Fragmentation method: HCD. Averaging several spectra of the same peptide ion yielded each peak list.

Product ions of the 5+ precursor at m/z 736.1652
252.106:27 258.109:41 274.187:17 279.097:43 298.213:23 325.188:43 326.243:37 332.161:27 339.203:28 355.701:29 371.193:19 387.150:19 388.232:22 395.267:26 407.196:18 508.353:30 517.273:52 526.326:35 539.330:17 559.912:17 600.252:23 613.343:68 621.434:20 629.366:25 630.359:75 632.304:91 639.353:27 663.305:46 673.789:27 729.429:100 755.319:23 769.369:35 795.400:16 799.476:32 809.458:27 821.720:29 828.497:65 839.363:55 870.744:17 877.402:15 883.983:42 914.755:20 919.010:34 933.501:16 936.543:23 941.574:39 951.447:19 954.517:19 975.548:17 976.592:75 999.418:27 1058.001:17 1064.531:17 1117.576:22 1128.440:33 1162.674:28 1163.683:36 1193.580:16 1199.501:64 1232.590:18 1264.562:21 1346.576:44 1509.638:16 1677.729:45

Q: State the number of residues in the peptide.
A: Length: 31 residues.

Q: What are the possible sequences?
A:
- ALLPLLWEMFPNHPNLLPAYFAEDDHPQMEK: very strong, 99%

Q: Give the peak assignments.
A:
407.196 → y3+
632.304 → y5+
769.369 → y6+
999.418 → y8+
1199.501 → y10+
600.252 → y10++
1346.576 → y11+
673.789 → y11++
1509.638 → y12+
755.319 → y12++
1677.729 → y14+
839.363 → y14++
559.912 → y14+++
1058.001 → y18++
821.720 → y21+++
870.744 → y22+++
298.213 → b3+
395.267 → b4+
508.353 → b5+
621.434 → b6+
936.543 → b8+
325.188 → internal PNL
332.161 → internal PAY
639.353 → internal PLLWE